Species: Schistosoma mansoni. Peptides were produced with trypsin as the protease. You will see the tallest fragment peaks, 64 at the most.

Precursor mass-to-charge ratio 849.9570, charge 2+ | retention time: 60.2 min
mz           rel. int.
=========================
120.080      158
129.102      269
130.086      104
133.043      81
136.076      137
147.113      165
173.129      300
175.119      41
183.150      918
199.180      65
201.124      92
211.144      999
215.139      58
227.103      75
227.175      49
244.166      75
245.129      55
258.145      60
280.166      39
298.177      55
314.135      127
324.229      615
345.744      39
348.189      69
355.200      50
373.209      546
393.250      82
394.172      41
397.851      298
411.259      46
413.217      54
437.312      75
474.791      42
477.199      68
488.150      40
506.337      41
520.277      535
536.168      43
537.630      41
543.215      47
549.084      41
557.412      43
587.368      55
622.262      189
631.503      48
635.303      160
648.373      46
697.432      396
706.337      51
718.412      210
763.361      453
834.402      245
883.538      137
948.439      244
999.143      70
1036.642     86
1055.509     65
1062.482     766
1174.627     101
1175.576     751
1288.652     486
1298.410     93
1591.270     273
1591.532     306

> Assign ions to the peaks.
[(211.144, "int(IP)"), (183.150, "int(IP-28)"), (1062.482, "y10"), (1175.576, "y11"), (324.229, "int(IPI)"), (373.209, "y3"), (520.277, "y4"), (1288.652, "y12"), (763.361, "y7"), (173.129, "a2"), (129.102, "y1-18"), (834.402, "y8"), (948.439, "y9"), (147.113, "y1"), (635.303, "y5"), (120.080, "imm(F)"), (130.086, "y1-17"), (201.124, "b2"), (393.250, "b4-18"), (437.312, "int(IPIL)"), (227.103, "int(PE)"), (199.180, "int(IL-28)"), (258.145, "y2-18"), (298.177, "b3"), (245.129, "int(FP)"), (413.217, "int(INNA)"), (706.337, "y6"), (355.200, "y3-18"), (227.175, "int(IL)"), (411.259, "b4"), (506.337, "b5-18"), (280.166, "b3-18")]

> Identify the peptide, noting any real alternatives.
1. SIPILINNAGADFPEK (confidence 0.99)

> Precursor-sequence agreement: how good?
Computed m/z 849.9567, giving +0.4 ppm error.